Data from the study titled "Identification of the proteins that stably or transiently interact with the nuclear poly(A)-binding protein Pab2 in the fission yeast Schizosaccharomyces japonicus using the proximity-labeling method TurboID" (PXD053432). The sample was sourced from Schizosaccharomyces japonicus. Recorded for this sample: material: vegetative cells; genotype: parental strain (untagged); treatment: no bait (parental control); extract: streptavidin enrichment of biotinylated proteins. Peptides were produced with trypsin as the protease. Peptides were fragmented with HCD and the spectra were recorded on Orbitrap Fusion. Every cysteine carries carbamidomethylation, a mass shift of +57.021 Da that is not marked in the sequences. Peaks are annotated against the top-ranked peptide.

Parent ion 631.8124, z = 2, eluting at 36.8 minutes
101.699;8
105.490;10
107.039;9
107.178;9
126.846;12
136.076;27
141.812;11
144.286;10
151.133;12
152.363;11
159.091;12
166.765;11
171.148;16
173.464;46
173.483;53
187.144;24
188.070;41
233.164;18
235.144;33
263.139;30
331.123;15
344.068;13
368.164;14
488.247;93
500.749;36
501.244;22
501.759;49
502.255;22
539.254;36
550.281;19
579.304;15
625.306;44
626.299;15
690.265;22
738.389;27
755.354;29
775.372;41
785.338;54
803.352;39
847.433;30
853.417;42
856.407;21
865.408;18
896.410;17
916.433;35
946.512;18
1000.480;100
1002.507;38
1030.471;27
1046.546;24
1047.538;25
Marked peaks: y4 (488.247); y5 +H (625.306); y6 +L (738.389); y7 +D (853.417); y8 +F (1000.480); y8++ (500.749); y9++ +V (550.281); b2 +YV (263.139); b6 (775.372); a2 (235.144); immonium Y (136.076)
Proposed peptide: YVFDLHPTDR (firm)
Molecular formula: C58H83N15O17
Calculated mass: 1261.6091 Da
Explained intensity: 35%
Cleavages seen: 6 of 9
Protein's organism: Schizosaccharomyces japonicus